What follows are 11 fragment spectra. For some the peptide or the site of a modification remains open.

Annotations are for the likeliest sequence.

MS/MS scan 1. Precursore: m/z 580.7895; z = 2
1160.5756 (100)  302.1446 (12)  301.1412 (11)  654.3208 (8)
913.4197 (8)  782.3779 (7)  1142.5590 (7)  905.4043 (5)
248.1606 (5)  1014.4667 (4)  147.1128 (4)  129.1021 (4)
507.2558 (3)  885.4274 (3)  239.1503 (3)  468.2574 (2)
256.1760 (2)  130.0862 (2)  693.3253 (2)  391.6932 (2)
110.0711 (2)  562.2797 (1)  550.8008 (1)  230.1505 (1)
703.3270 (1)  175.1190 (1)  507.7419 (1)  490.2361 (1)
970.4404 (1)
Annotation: 147.1128 = y1 +K; 248.1606 = y2 +T; 507.2558 = y4 +QM; 693.3253 = y6 +AD; 905.4043 = y8 +PD; 256.1760 = b2 +VR; 468.2574 = b4 +PD; 654.3208 = b6 +AD; 782.3779 = b7 +Q; 391.6932 = b7^2; 913.4197 = b8 +M; 1014.4667 = b9 +T; 507.7419 = b9^2; 129.1021 = y1-H2O; 130.0862 = y1-NH3; 230.1505 = y2-H2O; 490.2361 = y4-NH3; 239.1503 = b2-NH3; 885.4274 = a8; 1160.5756 = precursor
Peptide call: VRPDADQMTK
ID confidence: 99%
PTMs: none
Precursor error: -1.0 ppm
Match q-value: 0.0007
Protein match: SCY1-like protein 2 (SCYL2, Q6P3W7)
Position in protein: 314-323
Protein's organism: Homo sapiens
Measured neutral mass: 1159.564 Da

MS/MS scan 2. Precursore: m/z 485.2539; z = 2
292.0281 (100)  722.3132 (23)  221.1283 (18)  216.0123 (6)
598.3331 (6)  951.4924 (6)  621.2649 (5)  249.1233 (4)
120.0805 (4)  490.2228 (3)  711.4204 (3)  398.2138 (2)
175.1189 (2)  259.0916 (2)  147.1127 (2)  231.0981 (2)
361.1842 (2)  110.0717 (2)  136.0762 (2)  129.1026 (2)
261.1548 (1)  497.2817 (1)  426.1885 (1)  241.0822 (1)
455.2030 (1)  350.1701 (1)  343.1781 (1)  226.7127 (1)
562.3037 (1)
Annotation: 147.1127 = y1 +K; 261.1548 = y2 +N; 398.2138 = y3 +H; 497.2817 = y4 +V; 598.3331 = y5 +T; 711.4204 = y6 +I; 259.0916 = b2 +EE; 129.1026 = y1-H2O; 241.0822 = b2-H2O; 231.0981 = a2; 110.0717 = imm. H
Peptide call: EEITVHNK
ID confidence: 90%
PTMs: none
Precursor error: +0.6 ppm
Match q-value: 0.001
Protein match: Kinesin-like protein KIF11 (KIF11, P52732)
Position in protein: 200-207
Protein's organism: Homo sapiens
Measured neutral mass: 968.493 Da

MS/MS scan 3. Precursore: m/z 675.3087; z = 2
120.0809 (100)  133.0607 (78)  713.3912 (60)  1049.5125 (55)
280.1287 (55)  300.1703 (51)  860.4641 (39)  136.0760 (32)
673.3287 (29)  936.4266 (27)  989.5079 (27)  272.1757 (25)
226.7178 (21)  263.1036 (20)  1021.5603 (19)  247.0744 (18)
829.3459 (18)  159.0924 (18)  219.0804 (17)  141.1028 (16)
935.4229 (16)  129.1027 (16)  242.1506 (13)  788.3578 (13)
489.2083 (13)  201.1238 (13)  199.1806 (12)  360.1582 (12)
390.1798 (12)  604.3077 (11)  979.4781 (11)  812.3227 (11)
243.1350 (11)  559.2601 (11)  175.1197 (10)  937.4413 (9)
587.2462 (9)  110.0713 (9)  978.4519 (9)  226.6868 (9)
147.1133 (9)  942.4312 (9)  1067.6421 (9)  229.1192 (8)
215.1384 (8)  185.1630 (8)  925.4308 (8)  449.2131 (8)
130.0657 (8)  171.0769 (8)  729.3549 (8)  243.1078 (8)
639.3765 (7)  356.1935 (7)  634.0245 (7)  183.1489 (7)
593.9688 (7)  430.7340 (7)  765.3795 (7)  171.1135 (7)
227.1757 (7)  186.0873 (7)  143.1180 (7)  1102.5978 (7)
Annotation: 133.0607 = y1 +N; 280.1287 = y2 +F; 229.1192 = b2 +LD; 587.2462 = b5 +DGW; 829.3459 = b7 +NQ; 942.4312 = b8 +I; 263.1036 = y2-NH3; 390.1798 = y3-H2O; 812.3227 = b7-NH3; 201.1238 = a2; 356.1935 = int(NQI); 120.0809 = imm. F; 159.0924 = imm. W
Peptide call: LDDGWNQIQFN
ID confidence: 99%
PTMs: none
Precursor error: -1.4 ppm
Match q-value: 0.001
Protein match: Cilia- and flagella-associated protein 20 (CFAP20, Q9Y6A4)
Position in protein: 125-135
Protein's organism: Homo sapiens
Measured neutral mass: 1348.603 Da

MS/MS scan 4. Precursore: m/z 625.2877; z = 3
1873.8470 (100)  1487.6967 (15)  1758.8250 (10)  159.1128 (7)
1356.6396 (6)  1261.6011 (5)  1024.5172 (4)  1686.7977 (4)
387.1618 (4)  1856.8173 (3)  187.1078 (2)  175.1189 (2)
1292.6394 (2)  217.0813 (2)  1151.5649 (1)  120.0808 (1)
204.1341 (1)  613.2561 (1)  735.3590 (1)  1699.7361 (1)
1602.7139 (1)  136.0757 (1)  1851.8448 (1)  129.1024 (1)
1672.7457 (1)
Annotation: 175.1189 = y1 +R; 1261.6011 = y10; 1487.6967 = y12 +PE; 1602.7139 = y13 +D; 1758.8250 = y14 +R; 387.1618 = b3 +DRD; 613.2561 = b5 +PE; 1699.7361 = b14; 1873.8470 = precursor; 120.0808 = imm. F; 136.0757 = imm. Y
Peptide call: DRDPEAQFEMPYVVR and a sodium ion in place of a proton (+21.982 Da), position not fixed by the fragments
ID confidence: 40%
Competing matches: none of these, 60%
Measured neutral mass: 1872.841 Da

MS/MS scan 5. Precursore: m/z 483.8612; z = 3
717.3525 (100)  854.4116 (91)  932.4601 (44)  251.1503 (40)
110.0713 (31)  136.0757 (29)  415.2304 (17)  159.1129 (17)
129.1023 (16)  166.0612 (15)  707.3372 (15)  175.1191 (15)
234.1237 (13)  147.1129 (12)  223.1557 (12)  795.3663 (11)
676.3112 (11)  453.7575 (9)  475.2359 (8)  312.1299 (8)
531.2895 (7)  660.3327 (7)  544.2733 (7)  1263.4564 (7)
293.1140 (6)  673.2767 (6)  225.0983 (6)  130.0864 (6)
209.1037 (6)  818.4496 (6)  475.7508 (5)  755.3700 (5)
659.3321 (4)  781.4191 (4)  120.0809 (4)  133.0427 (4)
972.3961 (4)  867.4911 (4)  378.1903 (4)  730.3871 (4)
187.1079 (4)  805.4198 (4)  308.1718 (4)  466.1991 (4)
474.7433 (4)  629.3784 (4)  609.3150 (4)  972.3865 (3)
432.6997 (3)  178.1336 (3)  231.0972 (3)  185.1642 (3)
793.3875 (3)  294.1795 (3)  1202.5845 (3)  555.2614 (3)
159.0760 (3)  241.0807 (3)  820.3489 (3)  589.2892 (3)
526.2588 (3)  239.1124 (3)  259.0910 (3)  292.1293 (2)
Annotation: nothing assigned
Peptide call: unknown
Measured neutral mass: 1448.562 Da

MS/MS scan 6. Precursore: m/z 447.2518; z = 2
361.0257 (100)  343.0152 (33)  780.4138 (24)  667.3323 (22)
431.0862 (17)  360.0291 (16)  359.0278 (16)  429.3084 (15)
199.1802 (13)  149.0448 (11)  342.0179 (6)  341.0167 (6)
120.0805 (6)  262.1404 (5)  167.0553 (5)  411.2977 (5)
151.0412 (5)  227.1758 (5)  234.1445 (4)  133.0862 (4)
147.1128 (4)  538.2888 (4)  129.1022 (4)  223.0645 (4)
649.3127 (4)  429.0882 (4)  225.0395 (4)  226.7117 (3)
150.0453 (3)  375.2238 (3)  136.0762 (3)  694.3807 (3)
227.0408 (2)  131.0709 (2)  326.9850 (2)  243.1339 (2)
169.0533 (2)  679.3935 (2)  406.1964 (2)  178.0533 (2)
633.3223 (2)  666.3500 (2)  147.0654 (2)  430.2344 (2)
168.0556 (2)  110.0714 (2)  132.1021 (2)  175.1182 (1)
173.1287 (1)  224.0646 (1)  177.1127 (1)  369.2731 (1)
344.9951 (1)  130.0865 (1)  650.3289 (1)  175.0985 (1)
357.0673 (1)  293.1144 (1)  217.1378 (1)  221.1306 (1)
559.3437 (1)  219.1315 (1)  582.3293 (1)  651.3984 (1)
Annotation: 147.1128 = y1 +K; 262.1404 = y2 +D; 375.2238 = y3 +L; 538.2888 = y4 +Y; 667.3323 = y5 +E; 780.4138 = y6 +L; 227.1758 = b2 +IL; 129.1022 = y1-H2O; 130.0865 = y1-NH3; 649.3127 = y5-H2O; 199.1802 = a2; 406.1964 = int(LEY); 136.0762 = imm. Y
Peptide call: ILEYLDK
ID confidence: 99%
PTMs: none
Precursor error: -1.7 ppm
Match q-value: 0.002
Protein match: SCY1-like protein 2 (SCYL2, Q6P3W7)
Position in protein: 515-521
Protein's organism: Homo sapiens
Measured neutral mass: 892.489 Da

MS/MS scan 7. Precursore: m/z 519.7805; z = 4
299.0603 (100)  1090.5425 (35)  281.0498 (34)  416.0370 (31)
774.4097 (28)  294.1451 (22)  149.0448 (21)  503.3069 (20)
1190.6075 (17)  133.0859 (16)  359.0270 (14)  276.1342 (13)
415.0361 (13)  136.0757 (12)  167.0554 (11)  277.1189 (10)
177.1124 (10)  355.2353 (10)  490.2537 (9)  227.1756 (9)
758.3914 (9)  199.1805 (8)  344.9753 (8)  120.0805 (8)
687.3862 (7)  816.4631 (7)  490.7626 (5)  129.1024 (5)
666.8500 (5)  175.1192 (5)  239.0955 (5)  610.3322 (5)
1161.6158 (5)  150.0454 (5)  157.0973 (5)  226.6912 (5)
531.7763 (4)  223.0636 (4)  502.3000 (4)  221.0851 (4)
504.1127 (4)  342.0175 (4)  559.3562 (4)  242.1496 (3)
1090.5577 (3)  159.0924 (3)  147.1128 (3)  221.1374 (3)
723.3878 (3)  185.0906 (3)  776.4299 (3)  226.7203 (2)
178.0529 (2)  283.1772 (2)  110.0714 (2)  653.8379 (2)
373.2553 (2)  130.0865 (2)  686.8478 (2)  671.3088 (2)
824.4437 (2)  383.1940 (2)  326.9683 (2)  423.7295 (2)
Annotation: 175.1192 = y1 +R; 373.2553 = y3 +VV; 502.3000 = y4 +E; 687.3862 = y6 +GQ; 774.4097 = y7 +S; 758.3914 = b7; 1090.5425 = b10 +FGQ; 686.8478 = b13-NH3^2; 110.0714 = imm. H; 120.0805 = imm. F
Peptide call: LDGHHVVFGQVISGQEVVR
ID confidence: 90%
PTMs: none
Precursor error: +0.8 ppm
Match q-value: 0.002
Protein match: Peptidyl-prolyl cis-trans isomerase G (PPIG, Q13427)
Position in protein: 134-152
Protein's organism: Homo sapiens
Measured neutral mass: 2075.093 Da

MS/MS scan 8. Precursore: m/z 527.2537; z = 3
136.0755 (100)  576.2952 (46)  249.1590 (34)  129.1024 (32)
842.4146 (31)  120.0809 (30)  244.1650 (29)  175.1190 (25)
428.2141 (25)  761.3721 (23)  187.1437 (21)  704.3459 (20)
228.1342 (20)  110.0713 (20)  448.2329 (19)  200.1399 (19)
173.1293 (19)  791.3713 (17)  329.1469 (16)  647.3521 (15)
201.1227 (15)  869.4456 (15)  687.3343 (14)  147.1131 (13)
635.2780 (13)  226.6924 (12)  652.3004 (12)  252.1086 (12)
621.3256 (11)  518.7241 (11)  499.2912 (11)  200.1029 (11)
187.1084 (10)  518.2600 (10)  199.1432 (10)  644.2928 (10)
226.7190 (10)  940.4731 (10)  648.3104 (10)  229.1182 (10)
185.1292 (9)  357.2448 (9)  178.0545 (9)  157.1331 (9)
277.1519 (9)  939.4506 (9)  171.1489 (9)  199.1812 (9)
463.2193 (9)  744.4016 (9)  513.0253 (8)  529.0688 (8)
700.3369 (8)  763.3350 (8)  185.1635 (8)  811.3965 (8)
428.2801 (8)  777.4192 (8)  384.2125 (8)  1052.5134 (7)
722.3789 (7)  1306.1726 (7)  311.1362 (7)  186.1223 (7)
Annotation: 175.1190 = y1 +R; 448.2329 = y3 +C[+57.0215]L; 576.2952 = y4 +Q; 704.3459 = y5 +Q; 791.3713 = y6 +S; 1052.5134 = y8 +NF; 652.3004 = y10^2 +NH; 277.1519 = b2 +YI; 687.3343 = y5-NH3; 700.3369 = y11-NH3^2; 249.1590 = a2; 110.0713 = imm. H; 120.0809 = imm. F; 136.0755 = imm. Y
Peptide call: YINHNFSQQC[+57.0215]LR
ID confidence: 99%
PTMs: carbamidomethylation on C10
Precursor error: +2.0 ppm
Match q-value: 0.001
Protein match: Eukaryotic translation initiation factor 3 subunit D (EIF3D, O15371)
Position in protein: 318-329
Protein's organism: Homo sapiens
Measured neutral mass: 1578.739 Da

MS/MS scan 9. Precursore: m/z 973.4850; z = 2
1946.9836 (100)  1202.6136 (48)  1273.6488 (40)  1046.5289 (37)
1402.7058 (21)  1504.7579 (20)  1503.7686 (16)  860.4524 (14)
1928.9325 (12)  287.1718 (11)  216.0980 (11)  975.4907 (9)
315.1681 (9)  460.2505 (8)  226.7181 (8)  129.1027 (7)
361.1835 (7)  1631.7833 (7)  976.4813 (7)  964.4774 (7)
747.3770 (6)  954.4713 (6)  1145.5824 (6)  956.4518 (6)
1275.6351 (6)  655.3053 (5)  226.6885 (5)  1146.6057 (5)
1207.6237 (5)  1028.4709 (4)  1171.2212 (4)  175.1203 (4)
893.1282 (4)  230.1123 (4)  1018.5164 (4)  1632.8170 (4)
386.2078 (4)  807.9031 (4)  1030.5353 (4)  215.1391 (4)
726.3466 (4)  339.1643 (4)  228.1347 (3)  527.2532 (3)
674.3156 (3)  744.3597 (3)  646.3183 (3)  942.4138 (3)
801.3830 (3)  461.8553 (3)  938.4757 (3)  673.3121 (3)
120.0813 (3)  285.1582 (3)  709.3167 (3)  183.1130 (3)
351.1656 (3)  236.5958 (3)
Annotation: 175.1203 = y1 +R; 361.1835 = y3 +GE; 460.2505 = y4 +V; 646.3183 = y5 +W; 747.3770 = y6 +T; 860.4524 = y7 +L; 975.4907 = y8 +D; 1046.5289 = y9 +A; 1145.5824 = y10 +V; 1202.6136 = y11 +G; 1273.6488 = y12 +A; 1402.7058 = y13 +E; 1503.7686 = y14 +T; 1631.7833 = y15 +Q; 216.0980 = b3 +SAG; 315.1681 = b4 +V; 673.3121 = b7 +QTE; 744.3597 = b8 +A; 801.3830 = b9 +G; 807.9031 = y15-NH3^2; 527.2532 = b6-NH3; 655.3053 = b7-H2O; 726.3466 = b8-H2O; 954.4713 = b11-NH3; 287.1718 = a4; 964.4774 = precursor-H2O^2; 215.1391 = int(LT); 228.1347 = int(VQ); 230.1123 = int(QT); 285.1582 = int(GVQ)
Peptide call: SAGVQTEAGVADLTWVGER
ID confidence: 99%
PTMs: none
Precursor error: +0.7 ppm
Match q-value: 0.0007
Protein match: Methylosome protein WDR77 (WDR77, Q9BQA1)
Position in protein: 74-92
Protein's organism: Homo sapiens
Measured neutral mass: 1944.955 Da

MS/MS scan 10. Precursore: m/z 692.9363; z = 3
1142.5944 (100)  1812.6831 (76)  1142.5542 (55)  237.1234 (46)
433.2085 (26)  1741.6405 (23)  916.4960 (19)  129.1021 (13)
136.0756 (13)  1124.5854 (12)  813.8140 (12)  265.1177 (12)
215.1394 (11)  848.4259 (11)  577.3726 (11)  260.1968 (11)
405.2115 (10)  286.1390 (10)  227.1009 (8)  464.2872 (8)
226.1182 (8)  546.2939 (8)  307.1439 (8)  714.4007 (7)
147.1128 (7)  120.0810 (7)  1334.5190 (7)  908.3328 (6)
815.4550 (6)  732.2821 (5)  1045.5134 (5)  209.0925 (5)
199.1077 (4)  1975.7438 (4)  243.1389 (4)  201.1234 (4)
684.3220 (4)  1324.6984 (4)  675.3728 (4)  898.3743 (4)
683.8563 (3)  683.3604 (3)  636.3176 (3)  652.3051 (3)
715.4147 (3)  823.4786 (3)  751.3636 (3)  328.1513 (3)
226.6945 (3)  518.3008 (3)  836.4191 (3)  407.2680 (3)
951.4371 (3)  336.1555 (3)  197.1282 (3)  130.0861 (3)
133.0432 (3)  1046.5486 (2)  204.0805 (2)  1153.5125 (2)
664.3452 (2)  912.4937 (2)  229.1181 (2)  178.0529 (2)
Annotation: 147.1128 = y1 +K; 307.1439 = y2 +C[+57.0215]; 1334.5190 = y11; 732.2821 = y12^2 +E; 813.8140 = y13^2 +Y; 1741.6405 = y14 +D; 1812.6831 = y15 +A; 1975.7438 = y16 +Y; 265.1177 = b2 +TY; 336.1555 = b3 +A; 129.1021 = y1-H2O; 130.0861 = y1-NH3; 237.1234 = a2; 286.1390 = int(EGV); 133.0432 = imm. C(cam); 136.0756 = imm. Y
Peptide call: TYADYESVNEC[+57.0215]MEGVC[+57.0215]K plus a sodium ion in place of a proton (+21.982 Da), site not determined
ID confidence: 90%
Protein match: Enhancer of rudimentary homolog (ERH, P84090)
Position in protein: 18-34
Protein's organism: Homo sapiens
Measured neutral mass: 2075.787 Da

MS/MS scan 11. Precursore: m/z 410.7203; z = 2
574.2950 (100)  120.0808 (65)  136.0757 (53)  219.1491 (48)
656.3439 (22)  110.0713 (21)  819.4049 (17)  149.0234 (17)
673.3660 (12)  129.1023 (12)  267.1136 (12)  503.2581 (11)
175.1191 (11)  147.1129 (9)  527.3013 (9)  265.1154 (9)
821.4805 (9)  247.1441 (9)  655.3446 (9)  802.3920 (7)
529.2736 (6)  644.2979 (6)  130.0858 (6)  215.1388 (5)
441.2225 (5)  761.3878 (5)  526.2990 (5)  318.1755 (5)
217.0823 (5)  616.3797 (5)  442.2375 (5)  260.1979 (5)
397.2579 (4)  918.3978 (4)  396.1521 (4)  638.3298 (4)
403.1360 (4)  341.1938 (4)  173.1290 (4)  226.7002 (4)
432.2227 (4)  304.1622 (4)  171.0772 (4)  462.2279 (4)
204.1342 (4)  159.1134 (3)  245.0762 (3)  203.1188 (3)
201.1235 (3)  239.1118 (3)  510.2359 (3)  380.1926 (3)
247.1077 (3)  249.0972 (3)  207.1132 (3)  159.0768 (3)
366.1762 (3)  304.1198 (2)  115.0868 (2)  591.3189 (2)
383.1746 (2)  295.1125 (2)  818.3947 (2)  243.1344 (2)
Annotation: 175.1191 = y1 +R; 304.1622 = y2 +E; 432.2227 = y3 +Q; 503.2581 = y4 +A; 574.2950 = y5 +A; 673.3660 = y6 +V; 247.1441 = b2 +FV; 656.3439 = y6-NH3; 219.1491 = a2; 120.0808 = imm. F
Peptide call: FVAAQER
ID confidence: 99%
PTMs: none
Precursor error: +2.6 ppm
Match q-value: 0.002
Protein match: Cystathionine beta-synthase (CBS, P35520)
Position in protein: 542-548
Protein's organism: Homo sapiens
Measured neutral mass: 819.426 Da

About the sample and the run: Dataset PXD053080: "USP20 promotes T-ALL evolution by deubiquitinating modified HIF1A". This one is from Homo sapiens. Cleavage enzyme: trypsin. Note that the instrument was Orbitrap Exploris 480. Multiply charged fragments may be listed at their singly charged m/z, since the data were charge-deconvoluted.